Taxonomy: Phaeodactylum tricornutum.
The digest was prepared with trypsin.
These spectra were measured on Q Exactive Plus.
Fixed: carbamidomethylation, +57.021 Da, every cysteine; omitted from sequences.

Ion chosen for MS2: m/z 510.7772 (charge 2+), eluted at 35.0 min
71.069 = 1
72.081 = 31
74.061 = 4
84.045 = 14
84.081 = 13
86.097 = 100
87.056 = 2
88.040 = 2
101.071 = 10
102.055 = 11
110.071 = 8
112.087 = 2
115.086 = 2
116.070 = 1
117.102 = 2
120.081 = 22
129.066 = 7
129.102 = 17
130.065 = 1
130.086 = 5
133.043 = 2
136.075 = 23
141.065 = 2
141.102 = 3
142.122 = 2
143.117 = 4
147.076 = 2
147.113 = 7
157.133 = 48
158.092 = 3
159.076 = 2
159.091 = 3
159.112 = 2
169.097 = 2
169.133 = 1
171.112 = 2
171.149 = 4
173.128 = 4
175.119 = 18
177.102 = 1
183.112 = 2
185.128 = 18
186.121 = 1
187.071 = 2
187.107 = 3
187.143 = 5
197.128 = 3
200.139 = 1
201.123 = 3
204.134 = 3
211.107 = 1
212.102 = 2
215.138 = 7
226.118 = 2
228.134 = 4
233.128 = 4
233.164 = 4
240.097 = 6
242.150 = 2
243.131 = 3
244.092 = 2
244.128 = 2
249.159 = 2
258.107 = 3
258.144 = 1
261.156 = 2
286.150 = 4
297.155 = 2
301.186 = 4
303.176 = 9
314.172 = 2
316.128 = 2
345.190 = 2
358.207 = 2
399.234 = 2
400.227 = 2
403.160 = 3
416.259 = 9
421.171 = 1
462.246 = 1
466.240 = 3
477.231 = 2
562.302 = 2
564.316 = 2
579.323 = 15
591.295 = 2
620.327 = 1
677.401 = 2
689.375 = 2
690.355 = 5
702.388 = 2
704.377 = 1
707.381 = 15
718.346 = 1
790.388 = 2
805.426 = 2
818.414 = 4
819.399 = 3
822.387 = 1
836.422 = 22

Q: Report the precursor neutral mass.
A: The calculation (m/z − 1.00728) × 2 returns 1019.540 Da.

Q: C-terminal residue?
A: Arginine (R).

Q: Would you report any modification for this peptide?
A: No, there is none to report.

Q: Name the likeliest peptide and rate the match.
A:
- ALEQYLQR (99%)

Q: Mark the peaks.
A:
84.045 imm. E-H2O
86.097 imm. L/I
101.071 imm. Q
102.055 imm. E
112.087 imm. R-NH3
136.075 imm. Y
157.133 a2
158.092 y1-NH3
175.119 y1
185.128 b2
215.138 int. LE-CO
240.097 int. EQ-H2O
242.150 int. LQ
243.131 int. LE
258.107 int. EQ
286.150 y2-NH3
303.176 y2
314.172 b3
399.234 y3-NH3
403.160 int. EQY-H2O
416.259 y3
421.171 int. EQY
562.302 y4-NH3
579.323 y4
690.355 y5-NH3
707.381 y5
818.414 y6-H2O
819.399 y6-NH3
836.422 y6

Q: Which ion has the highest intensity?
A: The signal at m/z 86.097 is annotated imm. L/I: the immonium ion of leucine or isoleucine.

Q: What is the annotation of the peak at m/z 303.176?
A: m/z 303.176 is due to y2, that is, the last 2 residues (QR), charge 1+.

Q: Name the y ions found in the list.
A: y1, y2, y3, y4, y5 and y6.

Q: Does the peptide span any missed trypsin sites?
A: No site was missed.